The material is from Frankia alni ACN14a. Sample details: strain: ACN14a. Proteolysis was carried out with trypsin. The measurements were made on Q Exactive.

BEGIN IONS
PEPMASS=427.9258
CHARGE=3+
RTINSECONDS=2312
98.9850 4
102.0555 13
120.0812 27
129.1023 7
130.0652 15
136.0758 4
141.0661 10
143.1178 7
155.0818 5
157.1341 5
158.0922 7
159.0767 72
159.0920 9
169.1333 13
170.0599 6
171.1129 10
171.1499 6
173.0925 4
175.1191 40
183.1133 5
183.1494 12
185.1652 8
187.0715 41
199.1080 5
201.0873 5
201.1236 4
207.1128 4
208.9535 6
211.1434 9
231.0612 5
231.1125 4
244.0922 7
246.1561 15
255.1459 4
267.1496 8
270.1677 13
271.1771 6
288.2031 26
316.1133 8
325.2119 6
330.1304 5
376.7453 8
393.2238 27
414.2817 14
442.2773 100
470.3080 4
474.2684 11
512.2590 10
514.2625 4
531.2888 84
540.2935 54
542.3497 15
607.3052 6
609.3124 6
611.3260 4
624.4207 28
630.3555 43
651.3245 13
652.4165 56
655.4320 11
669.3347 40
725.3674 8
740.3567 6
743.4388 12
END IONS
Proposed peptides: {"RVSVPLVGGEIR": "firm"}
Mods: none
Theoretical neutral mass: 1280.7565 Da
Matched intensity: 45%
Bond coverage: 7 of 11
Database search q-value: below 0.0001
Protein: FHA domain-containing protein (FRAAL1603, Q0RQB8)
Organism: Frankia alni
Residues whose order the peaks leave open: R1-V4, G9-E10
Identified fragments:
175.1191 y1
288.2031 y2
474.2684 y4
531.2888 y5
630.3555 y6
743.4388 y7
442.2773 b4
270.1677 b5 2+
652.4165 b6
158.0922 y1-NH3
271.1771 y2-NH3
514.2625 y5-NH3
414.2817 a4
624.4207 a6
244.0922 int GGE
102.0555 imm E